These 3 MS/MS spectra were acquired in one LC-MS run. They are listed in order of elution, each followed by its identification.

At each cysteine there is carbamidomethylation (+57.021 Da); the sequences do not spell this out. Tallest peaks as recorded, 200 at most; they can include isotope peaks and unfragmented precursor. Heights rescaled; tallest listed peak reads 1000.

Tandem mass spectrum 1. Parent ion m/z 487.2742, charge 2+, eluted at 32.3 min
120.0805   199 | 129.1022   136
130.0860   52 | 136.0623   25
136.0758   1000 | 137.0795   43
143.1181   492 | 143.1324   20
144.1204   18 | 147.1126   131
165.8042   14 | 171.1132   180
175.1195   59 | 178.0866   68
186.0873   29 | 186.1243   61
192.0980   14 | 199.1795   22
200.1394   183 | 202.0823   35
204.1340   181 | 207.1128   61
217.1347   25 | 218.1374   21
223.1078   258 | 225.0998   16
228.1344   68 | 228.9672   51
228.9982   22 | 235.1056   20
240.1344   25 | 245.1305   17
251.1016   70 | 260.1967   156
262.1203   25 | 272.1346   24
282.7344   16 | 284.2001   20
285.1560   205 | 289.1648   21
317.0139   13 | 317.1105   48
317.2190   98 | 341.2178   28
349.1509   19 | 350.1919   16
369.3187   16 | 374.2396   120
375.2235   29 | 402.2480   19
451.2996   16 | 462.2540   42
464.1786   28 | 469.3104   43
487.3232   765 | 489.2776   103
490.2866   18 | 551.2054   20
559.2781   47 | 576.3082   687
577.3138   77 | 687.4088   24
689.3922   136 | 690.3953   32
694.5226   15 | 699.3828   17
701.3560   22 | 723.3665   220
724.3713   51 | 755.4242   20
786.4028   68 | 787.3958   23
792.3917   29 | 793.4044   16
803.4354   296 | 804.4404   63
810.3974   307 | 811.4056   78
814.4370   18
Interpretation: GINISSINR - 99%
Intensity explained: 33%
Fragment matches: 143.1181 (a2); 144.1204 (a2 iso1); 171.1132 (b2); 175.1195 (y1); 272.1346 (y2-NH3); 285.1560 (b3); 289.1648 (y2); 341.2178 (int(INI)); 402.2480 (y3); 489.2776 (y4); 559.2781 (y5-NH3); 576.3082 (y5); 577.3138 (y5 iso1); 689.3922 (y6); 690.3953 (y6 iso1); 786.4028 (y7-NH3); 803.4354 (y7); 804.4404 (y7 iso1)

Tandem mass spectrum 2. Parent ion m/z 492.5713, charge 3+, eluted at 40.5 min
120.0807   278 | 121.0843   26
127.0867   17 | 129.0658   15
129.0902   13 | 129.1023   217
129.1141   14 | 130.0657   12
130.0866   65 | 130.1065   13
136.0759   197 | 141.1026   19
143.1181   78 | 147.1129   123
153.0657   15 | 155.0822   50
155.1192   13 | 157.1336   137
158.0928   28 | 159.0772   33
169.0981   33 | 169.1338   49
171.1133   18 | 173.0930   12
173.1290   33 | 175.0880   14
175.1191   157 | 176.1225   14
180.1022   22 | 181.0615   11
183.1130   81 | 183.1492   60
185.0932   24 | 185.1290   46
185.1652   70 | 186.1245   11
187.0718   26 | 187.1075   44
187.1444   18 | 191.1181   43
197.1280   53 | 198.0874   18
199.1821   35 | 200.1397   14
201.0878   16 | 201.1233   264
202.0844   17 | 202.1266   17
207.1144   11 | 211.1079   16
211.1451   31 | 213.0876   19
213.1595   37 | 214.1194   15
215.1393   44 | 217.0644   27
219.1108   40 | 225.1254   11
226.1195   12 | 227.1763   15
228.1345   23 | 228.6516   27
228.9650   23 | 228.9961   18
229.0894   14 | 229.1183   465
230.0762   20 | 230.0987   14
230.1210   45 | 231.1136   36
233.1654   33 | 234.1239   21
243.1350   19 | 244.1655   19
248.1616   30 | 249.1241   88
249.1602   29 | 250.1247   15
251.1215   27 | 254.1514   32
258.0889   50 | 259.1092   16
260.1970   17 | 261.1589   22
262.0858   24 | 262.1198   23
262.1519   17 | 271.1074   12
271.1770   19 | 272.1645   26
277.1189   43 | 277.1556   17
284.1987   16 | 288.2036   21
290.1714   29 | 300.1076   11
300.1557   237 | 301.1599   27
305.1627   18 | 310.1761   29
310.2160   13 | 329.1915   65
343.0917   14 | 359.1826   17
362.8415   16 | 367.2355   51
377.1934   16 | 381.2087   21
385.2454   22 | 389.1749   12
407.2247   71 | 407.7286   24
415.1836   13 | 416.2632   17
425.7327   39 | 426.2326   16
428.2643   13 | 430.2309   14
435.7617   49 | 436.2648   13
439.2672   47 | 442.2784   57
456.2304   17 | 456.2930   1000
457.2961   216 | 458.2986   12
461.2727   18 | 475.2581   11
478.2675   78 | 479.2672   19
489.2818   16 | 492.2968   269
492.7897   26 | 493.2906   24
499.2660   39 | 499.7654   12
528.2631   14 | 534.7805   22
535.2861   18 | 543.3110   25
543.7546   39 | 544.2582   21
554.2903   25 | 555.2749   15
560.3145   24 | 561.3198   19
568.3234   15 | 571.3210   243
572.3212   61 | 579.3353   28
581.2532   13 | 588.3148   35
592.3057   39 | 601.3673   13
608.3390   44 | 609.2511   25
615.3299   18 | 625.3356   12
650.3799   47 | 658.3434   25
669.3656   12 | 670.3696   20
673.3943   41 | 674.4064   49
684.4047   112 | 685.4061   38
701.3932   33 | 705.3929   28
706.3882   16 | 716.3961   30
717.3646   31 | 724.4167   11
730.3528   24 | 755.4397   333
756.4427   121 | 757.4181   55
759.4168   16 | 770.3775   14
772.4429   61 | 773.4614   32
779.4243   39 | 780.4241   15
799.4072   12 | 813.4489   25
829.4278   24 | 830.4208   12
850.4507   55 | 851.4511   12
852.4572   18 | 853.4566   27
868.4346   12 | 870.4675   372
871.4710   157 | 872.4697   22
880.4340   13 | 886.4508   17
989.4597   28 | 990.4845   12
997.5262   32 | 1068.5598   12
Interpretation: EFIPCVDHPAYK - 90%
Intensity explained: 14%
Fragment matches: 120.0807 (imm(F)); 121.0843 (imm(F) iso1); 129.1023 (y1-H2O); 130.0866 (y1-NH3); 136.0759 (imm(Y)); 147.1129 (y1); 249.1241 (a2); 250.1247 (a2 iso1); 259.1092 (b2-H2O); 277.1189 (b2); 310.1761 (y2); 362.8415 (y9³⁺); 381.2087 (y3); 478.2675 (y4); 479.2672 (y4 iso1); 543.7546 (y9²⁺); 544.2582 (y9²⁺ iso1); 615.3299 (y5); 730.3528 (y6); 829.4278 (y7); 989.4597 (y8)

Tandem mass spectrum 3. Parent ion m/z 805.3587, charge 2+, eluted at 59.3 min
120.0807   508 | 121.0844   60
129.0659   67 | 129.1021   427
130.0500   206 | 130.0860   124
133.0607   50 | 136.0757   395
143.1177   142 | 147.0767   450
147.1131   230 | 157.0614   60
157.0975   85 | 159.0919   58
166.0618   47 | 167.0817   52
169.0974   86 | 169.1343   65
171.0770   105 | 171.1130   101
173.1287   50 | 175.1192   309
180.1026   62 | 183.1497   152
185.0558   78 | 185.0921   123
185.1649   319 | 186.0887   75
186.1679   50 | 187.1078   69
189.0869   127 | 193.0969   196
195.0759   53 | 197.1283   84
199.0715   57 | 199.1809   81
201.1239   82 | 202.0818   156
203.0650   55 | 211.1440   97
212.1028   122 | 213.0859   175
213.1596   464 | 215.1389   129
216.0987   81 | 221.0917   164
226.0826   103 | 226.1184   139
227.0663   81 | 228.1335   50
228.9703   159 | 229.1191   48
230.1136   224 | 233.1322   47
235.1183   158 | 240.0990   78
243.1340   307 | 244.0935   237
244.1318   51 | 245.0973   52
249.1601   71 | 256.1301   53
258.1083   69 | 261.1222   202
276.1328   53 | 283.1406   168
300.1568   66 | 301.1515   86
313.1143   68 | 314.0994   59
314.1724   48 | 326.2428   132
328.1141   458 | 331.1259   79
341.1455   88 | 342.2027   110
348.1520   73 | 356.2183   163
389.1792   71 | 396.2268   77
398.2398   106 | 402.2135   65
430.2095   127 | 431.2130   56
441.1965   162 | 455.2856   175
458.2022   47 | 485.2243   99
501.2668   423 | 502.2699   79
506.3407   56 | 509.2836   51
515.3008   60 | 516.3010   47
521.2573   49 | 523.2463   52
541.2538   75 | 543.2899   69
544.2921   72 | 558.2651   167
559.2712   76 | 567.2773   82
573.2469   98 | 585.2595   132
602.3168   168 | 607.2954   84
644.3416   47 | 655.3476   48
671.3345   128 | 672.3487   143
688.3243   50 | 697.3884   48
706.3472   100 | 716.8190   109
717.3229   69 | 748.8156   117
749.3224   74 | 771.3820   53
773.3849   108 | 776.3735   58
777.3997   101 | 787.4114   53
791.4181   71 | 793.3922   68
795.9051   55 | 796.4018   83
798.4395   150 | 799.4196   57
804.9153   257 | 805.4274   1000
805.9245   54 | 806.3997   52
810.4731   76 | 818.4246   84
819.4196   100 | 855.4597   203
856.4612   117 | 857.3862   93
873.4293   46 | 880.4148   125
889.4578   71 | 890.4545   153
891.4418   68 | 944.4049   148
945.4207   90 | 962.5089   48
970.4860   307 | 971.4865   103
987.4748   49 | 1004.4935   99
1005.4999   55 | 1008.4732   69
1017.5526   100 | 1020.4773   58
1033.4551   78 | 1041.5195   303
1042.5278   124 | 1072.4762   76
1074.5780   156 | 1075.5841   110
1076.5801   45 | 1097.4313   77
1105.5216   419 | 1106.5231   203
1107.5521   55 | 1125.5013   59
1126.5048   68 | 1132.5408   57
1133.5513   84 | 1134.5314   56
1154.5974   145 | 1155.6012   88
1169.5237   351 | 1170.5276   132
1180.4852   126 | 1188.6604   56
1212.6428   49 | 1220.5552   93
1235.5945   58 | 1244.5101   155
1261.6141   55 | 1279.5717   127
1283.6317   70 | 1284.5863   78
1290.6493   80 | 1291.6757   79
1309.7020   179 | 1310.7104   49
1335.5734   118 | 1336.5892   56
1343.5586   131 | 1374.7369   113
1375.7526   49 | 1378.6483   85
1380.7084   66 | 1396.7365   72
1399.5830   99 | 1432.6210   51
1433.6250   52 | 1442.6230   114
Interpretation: IPDDPQSWWYM(ox)R - 90%
Intensity explained: 17%
Fragment matches: 136.0757 (imm(Y)); 159.0919 (imm(W)); 175.1192 (y1); 183.1497 (a2); 211.1440 (b2); 441.1965 (b4); 485.2243 (y3); 585.2595 (y8²⁺); 607.2954 (y4-CH4SO); 716.8190 (y11-CH4SO²⁺); 717.3229 (y11-CH4SO²⁺ iso1); 748.8156 (y11²⁺); 749.3224 (y11²⁺ iso1); 857.3862 (y5); 880.4148 (y6-CH4SO); 944.4049 (y6); 1008.4732 (y7-CH4SO); 1072.4762 (y7); 1105.5216 (y8-CH4SO); 1106.5231 (y8-CH4SO iso1); 1125.5013 (b9); 1126.5048 (b9 iso1); 1169.5237 (y8); 1170.5276 (y8 iso1); 1220.5552 (y9-CH4SO); 1335.5734 (y10-CH4SO); 1399.5830 (y10); 1432.6210 (y11-CH4SO); 1433.6250 (y11-CH4SO iso1)

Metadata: Digestion was done with trypsin. MS instrument: Orbitrap Exploris 480 | fragmentation: HCD.